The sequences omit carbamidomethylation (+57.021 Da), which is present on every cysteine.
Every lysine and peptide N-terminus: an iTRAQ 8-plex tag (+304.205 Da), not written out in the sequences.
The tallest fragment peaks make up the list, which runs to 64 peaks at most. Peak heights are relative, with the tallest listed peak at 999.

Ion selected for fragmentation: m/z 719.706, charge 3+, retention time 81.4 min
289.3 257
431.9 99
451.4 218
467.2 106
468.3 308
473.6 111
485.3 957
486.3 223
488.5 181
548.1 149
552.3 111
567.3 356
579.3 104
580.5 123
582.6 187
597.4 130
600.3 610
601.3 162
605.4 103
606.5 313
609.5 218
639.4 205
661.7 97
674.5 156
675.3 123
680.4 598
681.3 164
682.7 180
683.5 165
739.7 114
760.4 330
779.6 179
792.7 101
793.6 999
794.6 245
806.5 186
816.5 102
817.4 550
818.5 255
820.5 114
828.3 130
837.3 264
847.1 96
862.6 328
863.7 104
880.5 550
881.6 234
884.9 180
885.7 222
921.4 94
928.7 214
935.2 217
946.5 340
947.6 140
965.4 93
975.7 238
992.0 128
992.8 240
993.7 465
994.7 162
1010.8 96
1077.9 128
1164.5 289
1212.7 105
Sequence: YVLLSIW[+31.9898]EGCDPVNR
Confidence in the match: high, 90%
Modified residues: dioxidation on W7; Chemical formula: C89[13C]7H149N24[15N]O29S; Theoretical neutral mass: 2156.0879 Da; Share of listed intensity explained: 68%; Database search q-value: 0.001; Source protein: Prolyl endopeptidase (Prep, O70196); Position in protein: 246-260; Precursor neutral mass: 2156.096 Da
Peak labels:
793.6	b4
485.3	y4
600.3	y5
680.4	b3
880.5	b5
817.4	y7
993.7	b6
567.3	b2
946.5	y8
760.4	y6
862.6	b5-H2O
606.5	b7(2+)
468.3	b1
1164.5	y9
289.3	y2
818.5	y7 isotope
794.6	b4 isotope
881.6	b5 isotope
486.3	y4 isotope
885.7	b12(2+)
935.2	b13(2+)
639.4	y10(2+)
779.6	b10(2+)
681.3	b3 isotope
994.7	b6 isotope
601.3	y5 isotope
947.6	y8 isotope
597.4	b7-H2O(2+)
992.0	b14(2+)
739.7	y12(2+)
863.7	b5-H2O isotope

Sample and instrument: Source species: Rattus rattus. Sample details: material: INS-1E insulinoma cells; strain: INS-1E. Proteolysis was carried out with trypsin. Spectra were acquired by CID fragmentation; the instrument was LTQ Orbitrap Velos. Fragment masses are of low resolution, good to about 0.5 m/z.